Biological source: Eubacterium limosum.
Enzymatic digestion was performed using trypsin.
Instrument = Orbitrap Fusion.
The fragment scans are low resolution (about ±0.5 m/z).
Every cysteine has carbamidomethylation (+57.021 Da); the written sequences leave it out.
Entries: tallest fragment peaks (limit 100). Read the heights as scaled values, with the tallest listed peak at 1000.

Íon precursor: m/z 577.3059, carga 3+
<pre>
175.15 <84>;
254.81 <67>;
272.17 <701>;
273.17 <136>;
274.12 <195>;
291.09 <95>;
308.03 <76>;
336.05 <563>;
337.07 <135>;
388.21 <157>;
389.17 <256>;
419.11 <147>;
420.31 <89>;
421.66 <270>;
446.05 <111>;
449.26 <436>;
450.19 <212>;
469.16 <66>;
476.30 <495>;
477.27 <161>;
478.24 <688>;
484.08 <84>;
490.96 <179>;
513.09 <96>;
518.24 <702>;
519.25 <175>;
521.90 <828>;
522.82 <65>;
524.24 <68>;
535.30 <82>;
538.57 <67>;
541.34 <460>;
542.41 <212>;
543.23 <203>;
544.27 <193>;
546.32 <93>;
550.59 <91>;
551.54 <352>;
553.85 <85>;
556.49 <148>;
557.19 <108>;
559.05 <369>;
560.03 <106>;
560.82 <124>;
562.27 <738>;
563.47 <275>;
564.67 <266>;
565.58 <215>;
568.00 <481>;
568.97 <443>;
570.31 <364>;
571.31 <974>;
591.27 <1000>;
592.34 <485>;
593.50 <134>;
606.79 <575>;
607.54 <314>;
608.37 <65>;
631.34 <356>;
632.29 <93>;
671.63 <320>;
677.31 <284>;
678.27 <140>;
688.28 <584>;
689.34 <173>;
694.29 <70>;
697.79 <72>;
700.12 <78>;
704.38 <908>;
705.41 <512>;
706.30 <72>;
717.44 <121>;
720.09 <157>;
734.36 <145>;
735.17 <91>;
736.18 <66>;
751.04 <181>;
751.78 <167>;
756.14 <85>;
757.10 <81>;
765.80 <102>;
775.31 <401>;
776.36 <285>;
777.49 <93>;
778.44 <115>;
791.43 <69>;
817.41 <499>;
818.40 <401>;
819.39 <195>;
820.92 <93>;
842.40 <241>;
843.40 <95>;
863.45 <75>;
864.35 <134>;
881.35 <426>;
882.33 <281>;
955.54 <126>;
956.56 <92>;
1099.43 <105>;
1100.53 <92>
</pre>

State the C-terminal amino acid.
It is arginine (R).

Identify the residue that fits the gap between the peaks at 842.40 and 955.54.
The spacing of 113.14 matches leucine or isoleucine (L/I), whose residue mass is 113.08.

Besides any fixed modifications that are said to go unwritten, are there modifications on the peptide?
No modifications to list.

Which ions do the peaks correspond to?
571.31 -> precursor-H2O^3; 521.90 -> b10^2; 518.24 -> y4; 478.24 -> b9^2; 688.28 -> y6; 606.79 -> b12^2; 541.34 -> b11-H2O^2; 775.31 -> y7; 631.34 -> y5; 671.63 -> b13^2; 421.66 -> b8^2; 389.17 -> y3; 842.40 -> b8; 274.12 -> y2; 519.25 -> y4 iso1; 689.34 -> y6 iso1; 955.54 -> b9; 778.44 -> b15^2; 1099.43 -> b11; 843.40 -> b8 iso1; 632.29 -> y5 iso1; 956.56 -> b9 iso1; 1100.53 -> b11 iso1; 550.59 -> b11^2; 175.15 -> y1; 469.16 -> b9-H2O^2

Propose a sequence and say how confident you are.
ISIEEAQALSGIEDVR
Match confidence: 99%

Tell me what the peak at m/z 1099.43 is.
The annotation at m/z 1099.43 is b11, which stands for the first 11 residues (ISIEEAQALSG), charge 1+.

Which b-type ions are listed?
b8, b9, b10, b11, b12, b13 and b15.

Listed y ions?
y1, y2, y3, y4, y5, y6 and y7.

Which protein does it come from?
Xaa-Pro aminopeptidase (B2M23_14130, A0AAC9QV69), residues 93 to 108; it is shared, with other genes numbering 1.